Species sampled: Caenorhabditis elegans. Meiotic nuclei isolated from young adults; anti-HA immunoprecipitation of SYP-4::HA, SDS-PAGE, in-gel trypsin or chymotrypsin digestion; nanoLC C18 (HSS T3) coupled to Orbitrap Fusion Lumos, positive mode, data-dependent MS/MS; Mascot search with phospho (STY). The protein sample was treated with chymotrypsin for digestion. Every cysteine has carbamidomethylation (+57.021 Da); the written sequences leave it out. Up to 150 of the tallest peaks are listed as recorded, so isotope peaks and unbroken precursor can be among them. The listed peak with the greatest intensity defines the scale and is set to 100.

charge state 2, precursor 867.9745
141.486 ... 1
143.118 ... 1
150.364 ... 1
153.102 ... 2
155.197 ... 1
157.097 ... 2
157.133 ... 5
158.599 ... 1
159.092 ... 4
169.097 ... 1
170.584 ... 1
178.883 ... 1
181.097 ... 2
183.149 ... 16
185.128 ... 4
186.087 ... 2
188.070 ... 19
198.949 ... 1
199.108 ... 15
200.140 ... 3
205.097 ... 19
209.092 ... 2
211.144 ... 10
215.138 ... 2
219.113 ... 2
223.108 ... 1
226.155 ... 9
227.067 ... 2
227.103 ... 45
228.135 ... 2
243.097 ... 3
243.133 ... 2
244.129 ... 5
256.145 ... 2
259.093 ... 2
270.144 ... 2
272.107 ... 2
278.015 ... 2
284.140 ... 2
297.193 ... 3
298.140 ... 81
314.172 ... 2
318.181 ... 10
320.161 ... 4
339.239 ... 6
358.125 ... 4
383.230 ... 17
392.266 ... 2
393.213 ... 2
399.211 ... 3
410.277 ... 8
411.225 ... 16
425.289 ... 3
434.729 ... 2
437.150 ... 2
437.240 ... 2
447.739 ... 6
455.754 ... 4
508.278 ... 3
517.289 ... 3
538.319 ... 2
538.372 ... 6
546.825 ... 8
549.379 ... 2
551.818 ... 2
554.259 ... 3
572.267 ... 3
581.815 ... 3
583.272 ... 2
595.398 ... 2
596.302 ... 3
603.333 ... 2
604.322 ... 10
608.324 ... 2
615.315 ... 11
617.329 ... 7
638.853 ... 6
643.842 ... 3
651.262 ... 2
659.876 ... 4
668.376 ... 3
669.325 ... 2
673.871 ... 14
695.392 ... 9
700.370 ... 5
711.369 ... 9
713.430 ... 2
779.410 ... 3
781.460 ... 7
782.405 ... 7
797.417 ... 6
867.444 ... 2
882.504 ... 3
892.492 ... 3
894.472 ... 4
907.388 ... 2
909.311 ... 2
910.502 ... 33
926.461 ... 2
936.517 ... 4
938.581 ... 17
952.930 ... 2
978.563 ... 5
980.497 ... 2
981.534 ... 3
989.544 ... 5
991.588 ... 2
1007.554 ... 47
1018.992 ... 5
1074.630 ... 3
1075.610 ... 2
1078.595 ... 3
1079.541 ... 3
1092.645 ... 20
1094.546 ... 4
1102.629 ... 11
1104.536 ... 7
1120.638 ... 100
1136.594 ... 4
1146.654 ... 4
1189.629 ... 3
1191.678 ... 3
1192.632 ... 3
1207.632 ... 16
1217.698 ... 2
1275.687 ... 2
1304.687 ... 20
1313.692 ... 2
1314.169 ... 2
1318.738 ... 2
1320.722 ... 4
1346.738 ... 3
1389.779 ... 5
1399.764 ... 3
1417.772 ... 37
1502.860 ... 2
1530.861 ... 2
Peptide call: LPKAKGGEEPLPEAIW (99%)
PTMs: none; Molecular formula: C81H127N19O23; Precursor error: -0.4 ppm; Explained intensity: 63%; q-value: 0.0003; Organism: Caenorhabditis elegans; Measured neutral mass: 1733.934 Da; Order not shown by the fragments: L1-P2, G7-E8
Marked peaks:
ion	m/z
y1	205.097
y2	318.181
y5	615.315
b2	211.144
b3	339.239
b4	410.277
b5	538.372
b6	595.398
b8	781.460
b9	910.502
b9²⁺	455.754
b10	1007.554
b11	1120.638
b12	1217.698
b13	1346.738
b13²⁺	673.871
b14	1417.772
b15	1530.861
b4-H2O	392.266
b9-H2O	892.492
b10-H2O	989.544
b11-H2O	1102.629
b11-H2O²⁺	551.818
b14-H2O	1399.764
a2	183.149
a9	882.504
a11	1092.645
a13	1318.738
a14	1389.779
a15	1502.860
int(AI-CO)	157.133
int(AI)	185.128
int(EP-CO)	199.108
int(KA)	200.140
int(EP-H2O)	209.092
int(PK)	226.155
int(EP)	227.103
int(EE)	259.093
int(PKA)	297.193
int(PEA)	298.140
int(EAI)	314.172
int(LPEA)	411.225
int(PKAK)	425.289
int(EPLP)	437.240
int(PLPEA)	508.278
W immonium	159.092